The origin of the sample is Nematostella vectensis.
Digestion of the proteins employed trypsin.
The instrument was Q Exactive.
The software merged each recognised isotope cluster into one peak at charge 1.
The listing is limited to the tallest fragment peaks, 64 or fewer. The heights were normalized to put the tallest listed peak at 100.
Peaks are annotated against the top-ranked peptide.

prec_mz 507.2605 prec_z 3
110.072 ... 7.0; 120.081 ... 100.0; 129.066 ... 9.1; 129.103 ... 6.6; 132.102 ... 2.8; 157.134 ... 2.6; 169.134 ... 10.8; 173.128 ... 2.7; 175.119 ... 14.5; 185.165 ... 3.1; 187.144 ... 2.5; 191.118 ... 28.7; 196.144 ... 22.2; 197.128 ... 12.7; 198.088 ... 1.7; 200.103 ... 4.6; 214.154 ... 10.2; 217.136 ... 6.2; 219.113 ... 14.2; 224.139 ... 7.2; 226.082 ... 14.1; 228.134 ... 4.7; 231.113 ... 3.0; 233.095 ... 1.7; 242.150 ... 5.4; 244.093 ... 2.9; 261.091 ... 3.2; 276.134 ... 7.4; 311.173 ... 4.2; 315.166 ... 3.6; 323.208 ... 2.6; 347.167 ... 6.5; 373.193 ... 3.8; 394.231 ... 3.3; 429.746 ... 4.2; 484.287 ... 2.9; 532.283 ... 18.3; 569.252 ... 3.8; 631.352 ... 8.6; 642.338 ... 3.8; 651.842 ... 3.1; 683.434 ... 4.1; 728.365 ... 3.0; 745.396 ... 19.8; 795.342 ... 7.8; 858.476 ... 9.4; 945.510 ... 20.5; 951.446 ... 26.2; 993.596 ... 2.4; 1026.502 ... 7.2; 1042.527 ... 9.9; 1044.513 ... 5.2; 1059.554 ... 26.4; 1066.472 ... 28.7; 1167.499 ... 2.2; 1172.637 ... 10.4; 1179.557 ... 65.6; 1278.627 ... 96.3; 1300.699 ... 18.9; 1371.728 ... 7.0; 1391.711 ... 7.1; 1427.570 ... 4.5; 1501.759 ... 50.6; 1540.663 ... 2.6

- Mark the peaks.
  y1	175.119
y4	569.252
y6	795.342
y7	951.446
y8	1066.472
y9	1179.557
y10	1278.627
y11	1391.711
b2	242.150
b2-18	224.139
b3-18	323.208
a2	214.154
int(VLDR)	484.287
immonium F	120.081

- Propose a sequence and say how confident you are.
  QIVLDRPESC(+57.02)FR
Assignment confidence: confident, 99%
Lower-ranked matches: none close

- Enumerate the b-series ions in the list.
  b2.